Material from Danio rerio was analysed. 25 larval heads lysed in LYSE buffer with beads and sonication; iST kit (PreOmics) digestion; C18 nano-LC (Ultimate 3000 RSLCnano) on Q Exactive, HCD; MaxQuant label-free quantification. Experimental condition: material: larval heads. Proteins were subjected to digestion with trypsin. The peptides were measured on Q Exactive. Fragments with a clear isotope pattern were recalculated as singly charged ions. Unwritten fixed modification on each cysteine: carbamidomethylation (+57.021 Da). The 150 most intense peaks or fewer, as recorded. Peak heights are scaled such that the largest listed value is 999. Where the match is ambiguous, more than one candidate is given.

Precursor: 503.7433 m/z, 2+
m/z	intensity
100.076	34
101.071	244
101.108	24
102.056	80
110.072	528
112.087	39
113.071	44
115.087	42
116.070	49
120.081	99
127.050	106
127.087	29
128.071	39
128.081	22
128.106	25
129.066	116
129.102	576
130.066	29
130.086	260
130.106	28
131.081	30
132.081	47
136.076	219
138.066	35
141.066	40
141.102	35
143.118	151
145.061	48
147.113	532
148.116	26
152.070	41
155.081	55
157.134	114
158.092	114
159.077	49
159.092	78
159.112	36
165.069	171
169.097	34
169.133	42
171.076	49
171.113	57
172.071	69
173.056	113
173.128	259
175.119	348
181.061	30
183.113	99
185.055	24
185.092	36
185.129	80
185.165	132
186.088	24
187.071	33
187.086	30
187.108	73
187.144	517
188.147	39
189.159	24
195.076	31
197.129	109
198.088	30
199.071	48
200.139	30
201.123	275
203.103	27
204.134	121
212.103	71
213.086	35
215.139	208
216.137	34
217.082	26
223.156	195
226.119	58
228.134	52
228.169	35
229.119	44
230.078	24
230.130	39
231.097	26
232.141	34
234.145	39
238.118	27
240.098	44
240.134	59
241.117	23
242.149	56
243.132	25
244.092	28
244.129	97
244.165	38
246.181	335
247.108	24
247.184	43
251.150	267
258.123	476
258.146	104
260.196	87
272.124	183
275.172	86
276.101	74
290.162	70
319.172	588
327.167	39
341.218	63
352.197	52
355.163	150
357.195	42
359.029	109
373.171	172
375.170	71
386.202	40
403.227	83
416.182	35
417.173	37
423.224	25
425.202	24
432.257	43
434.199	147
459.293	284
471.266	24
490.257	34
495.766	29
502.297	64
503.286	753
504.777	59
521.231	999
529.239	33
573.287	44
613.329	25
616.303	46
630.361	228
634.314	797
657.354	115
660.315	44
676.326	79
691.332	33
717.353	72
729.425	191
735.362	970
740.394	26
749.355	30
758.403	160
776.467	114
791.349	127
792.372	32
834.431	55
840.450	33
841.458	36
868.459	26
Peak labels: 112.09: Imm-R-NH3; 145.06: a2; 158.09: y1-NH3; 173.06: b2; 175.12: y1; 232.14: y2; 244.13: a3; 272.12: b3; 319.17: y3; 355.16: b4-H2O; 373.17: b4; 417.17: y4-NH3; 434.20: y4; 521.23: y5; 573.29: b6; 616.30: y6-H2O; 634.31: y6; 717.35: y7-H2O; 735.36: y7; 834.43: y8
Peptide call: GDVTLSDSGR
Match probability: 0.99
Modified residues: none
Monoisotopic mass: 1005.4727 Da
Mass error: -0.7 ppm
Explained intensity: 29%
Source protein: Titin isoform X1 (ttn.2, A0AC58GHF7)
Stretches of unproven order: G1-D2